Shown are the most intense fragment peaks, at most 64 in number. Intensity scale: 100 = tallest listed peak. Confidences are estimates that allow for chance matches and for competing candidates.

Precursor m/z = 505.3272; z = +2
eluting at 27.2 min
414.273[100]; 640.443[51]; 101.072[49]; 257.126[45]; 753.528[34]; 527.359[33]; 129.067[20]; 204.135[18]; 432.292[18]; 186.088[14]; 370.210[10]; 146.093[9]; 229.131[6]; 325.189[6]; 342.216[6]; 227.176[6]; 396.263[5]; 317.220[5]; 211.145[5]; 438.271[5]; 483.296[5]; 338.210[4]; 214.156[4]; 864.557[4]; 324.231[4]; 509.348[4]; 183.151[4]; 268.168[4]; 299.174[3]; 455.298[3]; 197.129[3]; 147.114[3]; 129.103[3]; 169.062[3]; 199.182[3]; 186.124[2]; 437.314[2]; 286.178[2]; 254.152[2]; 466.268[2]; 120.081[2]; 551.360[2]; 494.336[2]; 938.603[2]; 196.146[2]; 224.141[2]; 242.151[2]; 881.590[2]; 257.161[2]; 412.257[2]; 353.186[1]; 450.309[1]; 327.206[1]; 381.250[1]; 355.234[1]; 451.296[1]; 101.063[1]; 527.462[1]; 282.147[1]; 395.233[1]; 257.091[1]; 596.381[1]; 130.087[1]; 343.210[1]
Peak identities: 147.114 is y1 | 204.135 is y2 | 317.220 is y3 | 414.273 is y4 | 527.359 is y5 | 640.443 is y6 | 753.528 is y7 | 881.590 is y8 | 938.603 is y9 | 129.067 is b2 | 257.126 is b3 | 370.210 is b4 | 483.296 is b5 | 596.381 is b6 | 129.103 is y1-H2O | 130.087 is y1-NH3 | 186.124 is y2-H2O | 396.263 is y4-H2O | 864.557 is y8-NH3 | 353.186 is b4-NH3 | 466.268 is b5-NH3 | 101.072 is a2 | 229.131 is a3 | 342.216 is a4 | 455.298 is a5 | 183.151 is internal-LP-CO | 186.088 is internal-GQ | 199.182 is internal-IL-CO | 211.145 is internal-LP | 214.156 is internal-QI-CO | 227.176 is internal-IL | 242.151 is internal-QI | 268.168 is internal-PLG | 299.174 is internal-GQI | 324.231 is internal-LLP | 355.234 is internal-QIL | 381.250 is internal-LPLG | 412.257 is internal-GQIL | 437.314 is internal-ILLP
Suggested sequence: AGQILLPLGK
Confidence in the match: confident
Molecular formula: C47H84N12O12 | Calculated monoisotopic mass: 1008.6332 Da | Error: +6.6 ppm | Bonds covered: 9 of 9 | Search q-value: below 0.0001 | From protein: Elongation factor G (C3Y92_19550, A0A4P6HPS9) | Precursor neutral mass: 1008.640 Da

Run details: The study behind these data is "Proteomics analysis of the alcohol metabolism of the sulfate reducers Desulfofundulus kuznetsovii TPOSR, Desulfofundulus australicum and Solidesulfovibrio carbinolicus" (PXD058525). Sample conditions: material: cells; genotype: wild type; treatment: electron donor: ethanol; dose: 20 mM; medium: sulfate basal medium with cobalt and vitamin B12; time: mid-exponential phase. The protein sample was treated with trypsin for digestion. MS2 spectra: HCD, acquired on Orbitrap Exploris 480.